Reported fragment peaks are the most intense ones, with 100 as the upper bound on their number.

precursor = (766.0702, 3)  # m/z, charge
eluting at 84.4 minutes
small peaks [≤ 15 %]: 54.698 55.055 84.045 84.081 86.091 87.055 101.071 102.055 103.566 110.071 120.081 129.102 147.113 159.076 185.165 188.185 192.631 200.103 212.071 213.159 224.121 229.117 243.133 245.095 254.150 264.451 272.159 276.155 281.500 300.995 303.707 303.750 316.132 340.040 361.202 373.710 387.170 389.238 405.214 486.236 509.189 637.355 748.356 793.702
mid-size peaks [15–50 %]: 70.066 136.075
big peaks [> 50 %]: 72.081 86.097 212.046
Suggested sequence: ASLYNAQPM(ox)AAVEALITFLEK - 90%
Modifications: oxidation on M9 | Elemental formula: C104H166N24O32S | Mass error: +2.9 ppm | Backbone bonds with an ion: 7 of 20 | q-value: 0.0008 | Residues whose order the peaks leave open: A1-S2, Y4-Q7, P8-I16, T17-F18
Fragment matches:
ion	m/z
y_1	147.113
y_2	276.155
y_3	389.238
y_5	637.355
b_2	159.076
b_3	272.159
b_7	748.356
y_1-H2O	129.102
b_3-H2O	254.150
AQ internal	200.103
VE internal	229.117
LE internal	243.133
PM(ox) internal	245.095
PM(ox)A internal	316.132
PM(ox)AA internal	387.170
PM(ox)AAV internal	486.236
imm(P)	70.066
imm(V)	72.081
imm(E-H2O)	84.045
imm(K-NH3)	84.081
imm(L/I)	86.097
imm(N)	87.055
imm(Q)	101.071
imm(E)	102.055
imm(F)	120.081
imm(Y)	136.075

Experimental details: This one is from Fructobacillus tropaeoli. Sample conditions: strain: CRL 2034; material: cell-free extract; medium: MRSf; time: 24 h growth; extract: size-exclusion chromatography selenium peak fraction, trypsin digest. Proteins were digested with trypsin. Acquisition details: instrument Q Exactive HF, fragmentation HCD.